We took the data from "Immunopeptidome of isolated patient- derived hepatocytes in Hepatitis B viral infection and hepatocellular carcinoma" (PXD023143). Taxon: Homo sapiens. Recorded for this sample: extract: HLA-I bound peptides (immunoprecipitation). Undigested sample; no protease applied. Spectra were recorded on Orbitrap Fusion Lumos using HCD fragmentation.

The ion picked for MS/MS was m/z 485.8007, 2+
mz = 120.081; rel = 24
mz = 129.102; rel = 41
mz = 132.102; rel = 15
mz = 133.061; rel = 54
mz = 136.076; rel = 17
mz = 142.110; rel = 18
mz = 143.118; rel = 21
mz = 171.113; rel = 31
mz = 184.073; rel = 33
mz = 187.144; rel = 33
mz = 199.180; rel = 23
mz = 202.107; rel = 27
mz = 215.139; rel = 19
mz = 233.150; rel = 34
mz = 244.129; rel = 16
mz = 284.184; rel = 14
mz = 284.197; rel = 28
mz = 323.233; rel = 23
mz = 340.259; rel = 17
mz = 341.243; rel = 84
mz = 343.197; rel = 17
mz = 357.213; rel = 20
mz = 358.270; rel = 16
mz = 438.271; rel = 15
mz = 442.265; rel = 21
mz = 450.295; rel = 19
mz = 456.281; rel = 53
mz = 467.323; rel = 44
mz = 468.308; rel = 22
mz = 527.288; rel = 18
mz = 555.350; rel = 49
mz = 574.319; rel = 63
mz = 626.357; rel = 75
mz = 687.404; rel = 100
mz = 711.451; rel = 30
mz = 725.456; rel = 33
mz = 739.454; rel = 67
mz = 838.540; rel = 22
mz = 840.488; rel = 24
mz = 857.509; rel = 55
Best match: LGILDKVVN
Probability: 0.98
Next best: none close
PTMs: none
Theoretical neutral mass: 969.5859 Da
Mass error: +1.0 ppm
Share of listed intensity explained: 38%
Bond coverage: 5 of 8
Taxon: Homo sapiens
Identified fragments: {"y1": 133.061, "a2": 143.118, "b2": 171.113, "b3": 284.197, "internal-DKV": 343.197, "internal-LDK": 357.213, "y4-NH3": 442.265, "internal-LDKV": 456.281, "y5": 574.319, "y6": 687.404, "b8": 838.540, "y8-NH3": 840.488, "y8": 857.509}